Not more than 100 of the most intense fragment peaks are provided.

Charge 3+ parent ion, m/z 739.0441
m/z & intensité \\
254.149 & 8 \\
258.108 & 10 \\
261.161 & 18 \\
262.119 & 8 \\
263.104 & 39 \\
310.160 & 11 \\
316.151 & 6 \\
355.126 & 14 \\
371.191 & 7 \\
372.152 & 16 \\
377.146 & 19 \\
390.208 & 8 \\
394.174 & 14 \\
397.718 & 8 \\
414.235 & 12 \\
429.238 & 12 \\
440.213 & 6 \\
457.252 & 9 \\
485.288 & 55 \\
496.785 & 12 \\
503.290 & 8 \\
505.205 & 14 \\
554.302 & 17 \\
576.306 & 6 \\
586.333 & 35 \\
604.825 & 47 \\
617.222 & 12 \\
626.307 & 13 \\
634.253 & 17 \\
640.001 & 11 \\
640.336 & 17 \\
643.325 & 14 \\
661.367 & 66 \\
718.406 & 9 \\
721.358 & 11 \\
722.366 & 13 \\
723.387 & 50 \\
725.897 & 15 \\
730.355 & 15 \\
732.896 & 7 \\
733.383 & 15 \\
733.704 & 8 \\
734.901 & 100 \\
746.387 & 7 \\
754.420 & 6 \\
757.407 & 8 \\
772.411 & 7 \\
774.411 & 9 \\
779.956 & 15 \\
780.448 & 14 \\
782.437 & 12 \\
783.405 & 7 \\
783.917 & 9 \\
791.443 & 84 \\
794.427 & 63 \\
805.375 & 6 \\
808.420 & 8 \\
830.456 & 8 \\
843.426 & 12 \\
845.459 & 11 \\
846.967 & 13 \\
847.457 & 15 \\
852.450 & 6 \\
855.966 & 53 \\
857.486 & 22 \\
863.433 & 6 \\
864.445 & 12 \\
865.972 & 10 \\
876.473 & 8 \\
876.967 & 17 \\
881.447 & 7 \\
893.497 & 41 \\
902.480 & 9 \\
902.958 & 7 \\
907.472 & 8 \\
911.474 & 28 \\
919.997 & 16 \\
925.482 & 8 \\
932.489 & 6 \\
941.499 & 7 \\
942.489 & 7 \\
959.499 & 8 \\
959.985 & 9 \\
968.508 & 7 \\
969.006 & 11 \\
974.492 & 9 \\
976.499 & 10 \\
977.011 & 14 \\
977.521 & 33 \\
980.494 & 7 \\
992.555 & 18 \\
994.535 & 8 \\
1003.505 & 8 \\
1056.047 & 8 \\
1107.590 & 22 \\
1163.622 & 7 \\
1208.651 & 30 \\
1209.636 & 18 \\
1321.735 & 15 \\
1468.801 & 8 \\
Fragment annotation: y14^2+ 734.901 | y15^2+ 791.443 | y13^2+ 661.367 | y8 794.427 | y5 485.288 | y16^2+ 855.966 | y7 723.387 | y12^2+ 604.825 | y9 893.497 | b2 263.104 | y6 586.333 | y12 1208.651 | y17-NH3^2+ 911.474 | y11 1107.590 | b3 377.146 | y10 992.555 | LF internal 261.161 | y11^2+ 554.302 | b5 634.253 | NQE internal 372.152 | y17^2+ 919.997 | y13 1321.735 | y16-NH3^2+ 847.457 | y14-H2O^2+ 725.897 | y18^2+ 977.011 | b4 505.205 | y16-H2O^2+ 846.967 | y10^2+ 496.785 | b5-NH3 617.222 | y15-H2O^2+ 782.437 | LTDV internal 429.238 | y18-NH3^2+ isotope 969.006 | b18-H2O^2+ 976.499 | QE internal 258.108 | FN internal 262.119 | ELFL internal 503.290 | y9-NH3 876.473 | y8^2+ 397.718 | y14 1468.801 | y18-NH3^2+ 968.508 | QEL internal 371.191 | TDV internal 316.151
Matches:
  DFNQELFLTDVVAHTPAAAR [99%]
Elemental formula: C99H151N27O31; Calculated mass: 2214.1069 Da; Mass error: +1.6 ppm; Backbone bonds with an ion: 14 of 19; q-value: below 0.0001; Organism: Myxococcus xanthus; Observed mass: 2214.110 Da; Order not shown by the fragments: D1-F2, P16-R20

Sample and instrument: Source organism: Myxococcus xanthus. Experimental condition: material: cells; treatment: biotin 100 µM and cephalexin 35 µg/ml; time: 4 h; medium: 1% CTT liquid medium; extract: streptavidin enrichment of biotinylated proteins, on-bead tryptic digest. Protease used: trypsin. Spectra were recorded on Orbitrap Exploris 480 using HCD fragmentation.